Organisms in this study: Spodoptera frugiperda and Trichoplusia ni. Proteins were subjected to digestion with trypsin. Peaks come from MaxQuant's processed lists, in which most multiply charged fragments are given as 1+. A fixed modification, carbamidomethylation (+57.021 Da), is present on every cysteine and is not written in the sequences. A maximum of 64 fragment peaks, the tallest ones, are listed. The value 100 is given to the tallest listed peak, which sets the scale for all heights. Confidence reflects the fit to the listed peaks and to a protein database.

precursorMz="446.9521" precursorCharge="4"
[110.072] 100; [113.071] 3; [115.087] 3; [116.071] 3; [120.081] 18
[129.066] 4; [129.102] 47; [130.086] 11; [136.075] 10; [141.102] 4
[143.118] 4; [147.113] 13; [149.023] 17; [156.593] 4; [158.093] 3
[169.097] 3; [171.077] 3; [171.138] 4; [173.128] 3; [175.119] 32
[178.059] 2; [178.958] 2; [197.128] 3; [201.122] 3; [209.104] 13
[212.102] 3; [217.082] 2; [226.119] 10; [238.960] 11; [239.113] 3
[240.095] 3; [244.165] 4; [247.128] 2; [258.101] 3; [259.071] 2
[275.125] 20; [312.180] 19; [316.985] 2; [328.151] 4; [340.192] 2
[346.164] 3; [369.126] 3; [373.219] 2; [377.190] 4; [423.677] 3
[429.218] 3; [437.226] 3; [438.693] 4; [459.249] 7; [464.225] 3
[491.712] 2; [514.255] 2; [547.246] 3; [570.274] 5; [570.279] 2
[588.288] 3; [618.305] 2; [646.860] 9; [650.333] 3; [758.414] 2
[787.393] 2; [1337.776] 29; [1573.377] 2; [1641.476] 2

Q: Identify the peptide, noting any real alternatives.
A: HHAPAHTDDTNEFHR
ID confidence: 99%

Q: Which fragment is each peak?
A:
- 175.119: y1
- 312.180: y2
- 156.593: y2^2+
- 459.249: y3
- 588.288: y4
- 275.125: b2
- 346.164: b3
- 514.255: b5
- 491.712: b9^2+
- 158.093: y1-NH3
- 570.279: y4-H2O
- 328.151: b3-H2O
- 247.128: a2
- 141.102: int. AP-CO
- 169.097: int. AP
- 209.104: int. HA
- 217.082: int. TD
- 239.113: int. HT
- 110.072: Imm-H
- 120.081: Imm-F

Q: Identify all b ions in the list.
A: b2, b3, b5 and b9.

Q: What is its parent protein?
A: Cytoplasmic FMR1-interacting protein (LOC118281268, A0A9R0E225, Spodoptera frugiperda), residues 1138 to 1152 (not unique: other genes encoding it, 7).

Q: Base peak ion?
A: Ion: Imm-H. m/z: 110.072. Corresponds to the immonium ion of histidine.